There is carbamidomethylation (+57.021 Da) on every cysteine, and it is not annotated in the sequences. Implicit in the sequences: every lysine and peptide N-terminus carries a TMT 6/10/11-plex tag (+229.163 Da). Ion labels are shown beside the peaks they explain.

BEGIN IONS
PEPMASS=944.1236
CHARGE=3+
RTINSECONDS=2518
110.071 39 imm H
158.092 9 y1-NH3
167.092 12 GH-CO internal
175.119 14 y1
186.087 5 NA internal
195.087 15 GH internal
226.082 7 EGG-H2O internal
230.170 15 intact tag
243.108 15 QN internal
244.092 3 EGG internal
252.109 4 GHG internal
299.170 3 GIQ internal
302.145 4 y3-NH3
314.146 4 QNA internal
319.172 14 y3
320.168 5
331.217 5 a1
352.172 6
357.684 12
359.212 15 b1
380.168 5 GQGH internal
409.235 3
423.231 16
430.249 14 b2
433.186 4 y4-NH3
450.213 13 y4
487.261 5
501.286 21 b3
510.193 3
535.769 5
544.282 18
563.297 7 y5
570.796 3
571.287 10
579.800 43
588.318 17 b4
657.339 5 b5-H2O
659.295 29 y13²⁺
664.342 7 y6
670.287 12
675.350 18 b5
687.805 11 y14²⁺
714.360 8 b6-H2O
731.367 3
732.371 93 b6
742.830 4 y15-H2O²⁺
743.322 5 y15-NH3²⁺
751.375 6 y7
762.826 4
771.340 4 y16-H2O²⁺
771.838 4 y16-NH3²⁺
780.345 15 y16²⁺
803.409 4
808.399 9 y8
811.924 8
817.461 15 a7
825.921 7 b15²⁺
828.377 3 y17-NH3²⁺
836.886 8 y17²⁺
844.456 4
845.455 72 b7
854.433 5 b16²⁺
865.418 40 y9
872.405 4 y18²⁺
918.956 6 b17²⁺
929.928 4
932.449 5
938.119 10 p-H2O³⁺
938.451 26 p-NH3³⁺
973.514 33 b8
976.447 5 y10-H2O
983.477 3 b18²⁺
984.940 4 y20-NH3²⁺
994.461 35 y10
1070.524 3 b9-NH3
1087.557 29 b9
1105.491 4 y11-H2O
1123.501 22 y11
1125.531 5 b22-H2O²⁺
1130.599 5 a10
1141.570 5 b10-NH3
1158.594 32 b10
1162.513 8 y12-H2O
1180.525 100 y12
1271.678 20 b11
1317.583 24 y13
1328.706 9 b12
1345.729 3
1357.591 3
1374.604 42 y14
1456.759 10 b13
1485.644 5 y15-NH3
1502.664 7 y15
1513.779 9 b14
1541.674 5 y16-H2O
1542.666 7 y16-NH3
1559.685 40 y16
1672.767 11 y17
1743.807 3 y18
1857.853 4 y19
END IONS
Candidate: EAASSGIQNALGQGHGEEGGSTLMGSR, probability 0.99
Monoisotopic mass: 2829.3514 Da | Organism: Mus musculus | Measured neutral mass: 2829.349 Da | Residues whose order the peaks leave open: G25-S26

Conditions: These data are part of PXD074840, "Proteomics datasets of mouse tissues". The sample originates from Mus musculus. Peptides were generated by digestion with trypsin. Fragmentation by HCD; spectra measured on Orbitrap Exploris 240.